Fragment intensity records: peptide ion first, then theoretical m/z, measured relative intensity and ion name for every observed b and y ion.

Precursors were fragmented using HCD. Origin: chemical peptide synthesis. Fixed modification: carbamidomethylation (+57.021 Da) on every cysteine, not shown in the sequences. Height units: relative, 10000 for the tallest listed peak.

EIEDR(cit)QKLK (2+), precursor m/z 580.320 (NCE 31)
- 147.11(10000) y(1)
- 917.51(9399) y(7)
- 516.35(7998) y(4)
- 243.13(7402) b(2)
- 260.20(6201) y(2)
- 459.26(4500) y(7)^2+
- 788.46(4299) y(6)
- 388.29(4199) y(3)
- 515.80(3201) y(8)^2+
- 673.44(2400) y(5)
- 394.73(1500) y(6)^2+
- 487.20(1100) b(4)
- 372.18(900) b(3)
- 337.22(800) y(5)^2+
- 1013.53(800) b(8)
- 644.29(300) b(5)
- 1030.59(200) y(8)

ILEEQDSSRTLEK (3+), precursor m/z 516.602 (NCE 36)
- 935.48(10000) y(8)
- 147.11(9800) y(1)
- 661.32(8501) y(11)^2+
- 820.45(7002) y(7)
- 596.79(5898) y(10)^2+
- 717.86(5601) y(12)^2+
- 1063.54(5498) y(9)
- 227.18(5298) b(2)
- 276.16(3101) y(2)
- 1192.58(2900) y(10)
- 733.42(2600) y(6)
- 532.27(1899) y(9)^2+
- 410.73(1200) y(7)^2+
- 468.24(1000) y(8)^2+

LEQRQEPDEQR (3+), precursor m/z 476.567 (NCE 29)
- 593.28(10000) y(9)^2+
- 657.81(8599) y(10)^2+
- 644.30(6401) y(5)
- 322.65(2600) y(5)^2+
- 432.22(1801) y(3)
- 243.13(1700) b(2)
- 303.18(1500) y(2)
- 784.39(1500) b(6)
- 547.25(1400) y(4)
- 529.25(1000) y(8)^2+
- 655.35(700) b(5)
- 392.70(600) b(6)^2+
- 175.12(500) y(1)
- 328.18(300) b(5)^2+
- 527.29(300) b(4)
- 773.34(200) y(6)
- 901.40(200) y(7)

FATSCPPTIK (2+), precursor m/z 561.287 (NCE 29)
- 903.46(10000) y(8)
- 555.35(8901) y(5)
- 219.11(5400) b(2)
- 802.41(5000) y(7)
- 715.38(3899) y(6)
- 974.50(1899) y(9)
- 358.19(1200) y(6)^2+
- 320.16(1000) b(3)
- 452.23(1000) y(8)^2+
- 147.11(900) y(1)
- 458.30(800) y(4)
- 401.71(400) y(7)^2+

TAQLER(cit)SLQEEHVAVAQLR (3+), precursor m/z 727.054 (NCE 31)
- 740.40(10000) y(13)^2+
- 657.40(5098) y(6)
- 301.15(4600) b(3)
- 696.88(2500) y(12)^2+
- 173.09(2400) b(2)
- 756.47(2400) y(7)
- 883.46(2300) y(15)^2+
- 487.30(2100) y(4)
- 640.34(1899) y(11)^2+
- 818.94(1700) y(14)^2+
- 893.53(1600) y(8)
- 940.01(1500) y(16)^2+
- 175.12(1400) y(1)
- 576.31(1400) y(10)^2+
- 586.37(1400) y(5)
- 447.27(700) y(8)^2+
- 1022.57(700) y(9)
- 1151.62(600) y(10)
- 414.23(500) b(4)
- 511.79(500) y(9)^2+
- 1279.68(500) y(11)
- 288.20(400) y(2)
- 1479.79(400) y(13)

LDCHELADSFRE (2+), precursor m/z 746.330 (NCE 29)
- 632.27(10000) y(10)^2+
- 966.45(6499) y(8)
- 837.41(5400) y(7)
- 552.26(4500) y(9)^2+
- 538.26(4299) y(4)
- 724.33(4299) y(6)
- 655.25(3501) b(5)
- 689.79(3101) y(11)^2+
- 1103.51(2400) y(9)
- 653.29(2200) y(5)
- 954.40(2100) b(8)
- 526.21(1700) b(4)
- 768.33(1600) b(6)
- 672.80(1100) b(11)^2+
- 839.37(1000) b(7)
- 389.15(700) b(3)
- 229.12(500) b(2)
- 1263.54(300) y(10)

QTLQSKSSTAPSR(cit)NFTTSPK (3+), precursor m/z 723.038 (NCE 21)
- 568.29(10000) y(10)^2+
- 1135.57(2400) y(10)
- 516.77(1899) b(10)^2+
- 1032.53(1899) b(10)
- 603.81(1200) y(11)^2+
- 794.40(1100) y(7)
- 969.50(1100) y(18)^2+
- 230.11(700) b(2)
- 244.17(600) y(2)
- 848.93(600) y(16)^2+
- 912.96(600) y(17)^2+
- 331.20(500) y(3)
- 680.36(500) y(6)
- 533.29(400) y(5)
- 961.49(400) b(9)
- 1038.52(400) y(9)
- 343.20(300) b(3)
- 471.26(300) b(4)
- 951.49(300) y(8)
- 962.47(300) b(18)^2+
- 432.25(200) y(4)
- 481.25(200) b(9)^2+
- 558.29(200) b(5)
- 565.30(200) b(11)^2+
- 608.81(200) b(12)^2+
- 654.33(200) y(12)^2+
- 687.35(200) b(13)^2+
- 805.41(200) y(15)^2+
- 817.91(200) b(15)^2+
- 1020.02(200) y(19)^2+
- 476.25(100) y(8)^2+
- 860.45(100) b(8)

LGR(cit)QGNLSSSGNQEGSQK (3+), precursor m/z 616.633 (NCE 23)
- 611.29(10000) y(12)^2+
- 1021.45(9702) y(10)
- 847.39(9302) y(8)
- 934.42(6699) y(9)
- 414.22(6401) b(8)^2+
- 740.40(5200) b(7)
- 511.23(5098) y(10)^2+
- 827.44(4900) b(8)
- 467.71(4800) y(9)^2+
- 548.27(4500) y(5)
- 419.22(4399) y(4)
- 627.32(4099) b(6)
- 790.37(3701) y(7)
- 370.71(3601) b(7)^2+
- 676.33(3301) y(6)
- 650.82(2900) b(13)^2+
- 1108.49(2900) y(11)
- 554.75(2700) y(11)^2+
- 914.47(2600) b(9)
- 362.20(2500) y(3)
- 457.74(2500) b(9)^2+
- 715.34(2300) b(14)^2+
- 586.79(1899) b(12)^2+
- 501.25(1600) b(10)^2+
- 147.11(1500) y(1)
- 395.69(1400) y(7)^2+
- 424.20(1400) y(8)^2+
- 1001.50(1400) b(10)
- 275.17(1000) y(2)
- 529.76(1000) b(11)^2+
- 851.39(900) b(17)^2+
- 314.16(800) b(6)^2+
- 1058.52(800) b(11)
- 743.85(600) b(15)^2+
- 787.36(600) b(16)^2+
- 338.67(500) y(6)^2+
- 1172.57(500) b(12)
- 456.26(300) b(4)
- 867.90(300) y(17)^2+

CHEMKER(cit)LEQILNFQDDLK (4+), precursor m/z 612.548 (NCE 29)
- 671.80(10000) b(10)^2+
- 879.42(7598) y(7)
- 728.34(6201) b(11)^2+
- 765.38(3601) y(6)
- 618.31(2000) y(5)
- 490.25(1899) y(4)
- 992.50(1600) y(8)
- 260.20(1400) y(2)
- 607.77(1300) b(9)^2+
- 298.10(600) b(2)
- 147.11(400) y(1)
- 375.22(400) y(3)
- 383.19(400) y(6)^2+
- 427.14(400) b(3)
- 448.20(400) b(10)^3+
- 841.90(300) b(13)^2+

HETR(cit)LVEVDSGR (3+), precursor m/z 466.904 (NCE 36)
- 319.17(10000) y(3)
- 662.31(7700) y(6)
- 434.20(6099) y(4)
- 533.27(5298) y(5)
- 267.11(5200) b(2)
- 525.24(2600) b(4)
- 638.33(1801) b(5)
- 175.12(1600) y(1)
- 761.38(1400) y(7)
- 368.16(1200) b(3)
- 263.12(1100) b(4)^2+
- 232.14(700) y(2)
- 319.67(200) b(5)^2+
- 737.39(200) b(6)
- 874.46(200) y(8)

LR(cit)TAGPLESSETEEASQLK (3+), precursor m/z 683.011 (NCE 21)
- 905.46(10000) y(8)
- 420.23(6899) b(8)^2+
- 675.37(6499) y(6)
- 475.29(5698) y(4)
- 804.41(5601) y(7)
- 751.35(3999) b(14)^2+
- 839.46(3899) b(8)
- 546.32(3701) y(5)
- 260.20(3401) y(2)
- 786.87(3201) b(15)^2+
- 622.31(3101) b(12)^2+
- 669.31(2900) y(12)^2+
- 147.11(2800) y(1)
- 1121.53(2500) y(10)
- 453.23(1500) y(8)^2+
- 1208.56(1500) y(11)
- 500.28(1400) b(5)
- 463.75(1300) b(9)^2+
- 888.93(1300) y(17)^2+
- 388.26(1200) y(3)
- 271.18(1100) b(2)
- 299.17(1100) b(6)^2+
- 443.26(1100) b(4)
- 571.79(1100) b(11)^2+
- 950.96(1100) b(18)^2+
- 372.22(1000) b(3)
- 710.42(1000) b(7)

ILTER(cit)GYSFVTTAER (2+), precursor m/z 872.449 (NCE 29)
- 1130.55(10000) y(10)
- 910.46(4900) y(8)
- 577.29(2800) y(5)
- 227.18(2600) b(2)
- 1073.53(2100) y(9)
- 676.36(2000) y(6)
- 823.43(2000) y(7)
- 1287.63(1200) y(11)
- 476.25(1100) y(4)
- 328.22(1000) b(3)
- 375.20(800) y(3)
- 457.27(700) b(4)
- 175.12(600) y(1)
- 1517.72(600) y(13)
- 304.16(400) y(2)
- 1416.68(400) y(12)
- 614.35(300) b(5)
- 644.32(200) y(11)^2+
- 759.37(200) y(13)^2+

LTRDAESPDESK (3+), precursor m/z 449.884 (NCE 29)
- 575.27(10000) y(5)
- 288.14(8701) y(5)^2+
- 686.35(7002) b(6)
- 617.78(5601) y(11)^2+
- 662.30(3701) y(6)
- 478.21(3401) y(4)
- 234.14(2900) y(2)
- 773.38(2700) b(7)
- 557.30(2500) b(5)
- 331.65(1899) y(6)^2+
- 147.11(1300) y(1)
- 567.26(1300) y(10)^2+
- 363.19(800) y(3)
- 486.27(800) b(4)
- 215.14(500) b(2)
- 343.68(400) b(6)^2+